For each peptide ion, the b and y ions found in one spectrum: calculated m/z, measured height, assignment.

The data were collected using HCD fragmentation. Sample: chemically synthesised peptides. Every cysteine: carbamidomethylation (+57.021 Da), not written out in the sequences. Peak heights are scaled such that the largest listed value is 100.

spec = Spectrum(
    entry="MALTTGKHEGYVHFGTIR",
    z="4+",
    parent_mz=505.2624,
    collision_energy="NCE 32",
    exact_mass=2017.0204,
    ms2=[(175.12, 14, "y1"), (203.08, 56, "b2"), (288.20, 3, "y2"), (316.17, 7, "b3"), (365.70, 48, "y6^2"), (389.25, 3, "y3"), (415.24, 9, "y7^2"), (417.22, 2, "b4"), (439.22, 16, "y11^3"), (446.27, 52, "y4"), (475.90, 3, "b13^3"), (481.92, 3, "y12^3"), (485.24, 2, "b9^2"), (496.77, 4, "y8^2"), (500.93, 13, "y13^3"), (525.28, 19, "y9^2"), (534.61, 46, "y14^3"), (568.29, 100, "y15^3"), (589.80, 19, "y10^2"), (593.34, 85, "y5"), (605.99, 83, "y16^3"), (615.31, 5, "b17^3"), (629.67, 72, "y17^3"), (644.82, 7, "b12^2"), (658.33, 62, "y11^2"), (713.35, 4, "b13^2"), (722.38, 7, "y12^2"), (730.40, 44, "y6"), (750.89, 24, "y13^2"), (801.41, 32, "y14^2"), (829.47, 9, "y7"), (851.94, 34, "y15^2"), (992.53, 4, "y8"), (1049.55, 11, "y9"), (1178.60, 8, "y10"), (1315.65, 4, "y11")]
)

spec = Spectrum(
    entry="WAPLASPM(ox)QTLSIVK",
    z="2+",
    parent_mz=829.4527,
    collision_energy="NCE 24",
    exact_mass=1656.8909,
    ms2=[(147.11, 1, "y1"), (246.18, 2, "y2"), (258.12, 4, "b2"), (355.18, 2, "b3"), (446.30, 1, "y4"), (468.26, 2, "b4"), (516.79, 2, "y9^2"), (539.30, 6, "b5"), (626.33, 3, "b6"), (700.89, 100, "y13^2"), (736.41, 5, "y14^2"), (1032.58, 12, "y9"), (1119.61, 13, "y10"), (1190.64, 8, "y11"), (1303.73, 2, "y12"), (1400.78, 4, "y13")]
)

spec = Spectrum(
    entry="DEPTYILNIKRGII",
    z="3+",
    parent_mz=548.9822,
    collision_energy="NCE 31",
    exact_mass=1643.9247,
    ms2=[(132.10, 4, "y1"), (245.08, 26, "b2"), (407.27, 5, "y7^2"), (458.31, 5, "y4"), (463.81, 8, "y8^2"), (520.35, 11, "y9^2"), (586.40, 8, "y5"), (601.88, 40, "y10^2"), (652.41, 51, "y11^2"), (699.49, 4, "y6"), (700.93, 100, "y12^2"), (813.53, 12, "y7"), (926.61, 15, "y8"), (1039.70, 5, "y9"), (1202.76, 4, "y10")]
)

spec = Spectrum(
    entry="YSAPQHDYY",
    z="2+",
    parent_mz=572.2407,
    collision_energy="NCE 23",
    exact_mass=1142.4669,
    ms2=[(182.08, 46, "y1"), (251.10, 40, "b2"), (322.14, 9, "b3"), (345.14, 9, "y2"), (411.67, 15, "y6^2"), (447.19, 28, "y7^2"), (481.70, 14, "b8^2"), (597.23, 11, "y4"), (799.34, 12, "b7"), (822.34, 100, "y6"), (893.38, 67, "y7"), (962.40, 40, "b8"), (980.41, 32, "y8")]
)

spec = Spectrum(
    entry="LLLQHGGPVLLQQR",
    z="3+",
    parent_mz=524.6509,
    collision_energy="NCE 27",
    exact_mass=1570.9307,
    ms2=[(175.12, 3, "y1"), (216.12, 1, "y3^2"), (227.18, 23, "b2"), (272.66, 8, "y4^2"), (303.18, 8, "y2"), (329.21, 7, "y5^2"), (360.21, 3, "b7^2"), (408.74, 7, "b8^2"), (427.27, 4, "y7^2"), (431.24, 36, "y3"), (458.27, 13, "b9^2"), (514.82, 6, "b10^2"), (544.32, 54, "y4"), (552.82, 32, "y10^2"), (605.38, 2, "b5"), (616.85, 6, "y11^2"), (657.40, 42, "y5"), (662.40, 1, "b6"), (673.39, 100, "y12^2"), (719.42, 13, "b7"), (729.93, 36, "y13^2"), (756.47, 6, "y6"), (853.53, 4, "y7"), (910.55, 4, "y8"), (915.54, 30, "b9"), (967.57, 10, "y9"), (1028.63, 14, "b10"), (1104.63, 4, "y10"), (1141.71, 1, "b11")]
)

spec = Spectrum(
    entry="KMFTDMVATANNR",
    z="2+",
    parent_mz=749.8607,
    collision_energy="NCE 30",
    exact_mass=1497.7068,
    ms2=[(175.12, 8, "y1"), (260.14, 19, "b2"), (289.16, 3, "y2"), (403.20, 5, "y3"), (407.21, 19, "b3"), (474.24, 16, "y4"), (508.26, 8, "b4"), (575.29, 32, "y5"), (623.29, 19, "b5"), (646.33, 84, "y6"), (745.40, 51, "y7"), (754.33, 14, "b6"), (853.39, 16, "b7"), (876.44, 57, "y8"), (924.43, 8, "b8"), (991.46, 49, "y9"), (1092.51, 68, "y10"), (1239.58, 100, "y11"), (1370.62, 49, "y12")]
)

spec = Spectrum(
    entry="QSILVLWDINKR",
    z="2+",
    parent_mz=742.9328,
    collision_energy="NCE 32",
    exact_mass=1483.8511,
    ms2=[(175.12, 15, "y1"), (216.10, 27, "b2"), (303.21, 4, "y2"), (329.18, 32, "b3"), (416.23, 5, "y6^2"), (417.26, 6, "y3"), (442.27, 18, "b4"), (472.77, 5, "y7^2"), (522.30, 5, "y8^2"), (530.34, 27, "y4"), (541.33, 4, "b5"), (578.85, 4, "y9^2"), (635.39, 5, "y10^2"), (645.37, 25, "y5"), (654.42, 1, "b6"), (678.90, 2, "y11^2"), (831.45, 71, "y6"), (944.53, 100, "y7"), (1043.60, 59, "y8"), (1156.68, 45, "y9"), (1269.77, 12, "y10"), (1356.80, 3, "y11")]
)

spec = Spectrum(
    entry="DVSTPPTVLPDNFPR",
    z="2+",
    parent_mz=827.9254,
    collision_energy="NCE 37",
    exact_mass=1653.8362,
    ms2=[(175.12, 6, "y1"), (215.10, 25, "b2"), (272.17, 11, "y2"), (302.13, 4, "b3"), (419.24, 6, "y3"), (429.73, 2, "y7^2"), (533.28, 62, "y4"), (578.31, 10, "y10^2"), (626.84, 60, "y11^2"), (648.31, 6, "y5"), (745.36, 100, "y6"), (858.45, 47, "y7"), (957.52, 28, "y8"), (1058.56, 29, "y9"), (1155.62, 63, "y10"), (1252.67, 66, "y11"), (1353.72, 1, "y12"), (1440.75, 3, "y13")]
)

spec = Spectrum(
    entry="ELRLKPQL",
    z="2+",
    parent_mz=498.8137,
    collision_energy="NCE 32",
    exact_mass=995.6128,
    ms2=[(132.10, 3, "y1"), (243.13, 9, "b2"), (260.16, 7, "y2"), (357.21, 47, "y3"), (369.24, 22, "b6^2"), (377.75, 18, "y6^2"), (399.24, 15, "b3"), (433.27, 15, "b7^2"), (434.29, 38, "y7^2"), (485.31, 5, "y4"), (512.32, 11, "b4"), (598.39, 3, "y5"), (640.41, 100, "b5"), (737.47, 9, "b6"), (754.49, 5, "y6"), (865.53, 4, "b7")]
)

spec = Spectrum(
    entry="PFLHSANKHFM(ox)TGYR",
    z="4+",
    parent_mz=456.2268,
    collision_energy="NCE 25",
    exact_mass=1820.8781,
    ms2=[(175.12, 5, "y1"), (245.13, 9, "b2"), (248.14, 18, "b4^2"), (291.66, 9, "b5^2"), (327.17, 5, "b6^2"), (358.21, 5, "b3"), (393.87, 5, "b10^3"), (395.20, 9, "y3"), (395.68, 9, "y6^2"), (442.89, 5, "b11^3"), (443.21, 23, "y11^3"), (464.21, 14, "y7^2"), (488.90, 41, "y12^3"), (495.27, 9, "b4"), (496.25, 18, "y4"), (575.62, 100, "y14^3"), (585.28, 18, "y9^2"), (620.80, 14, "y10^2"), (643.29, 9, "y5"), (664.31, 36, "y11^2"), (732.84, 9, "y12^2"), (790.36, 9, "y6"), (927.41, 5, "y7")]
)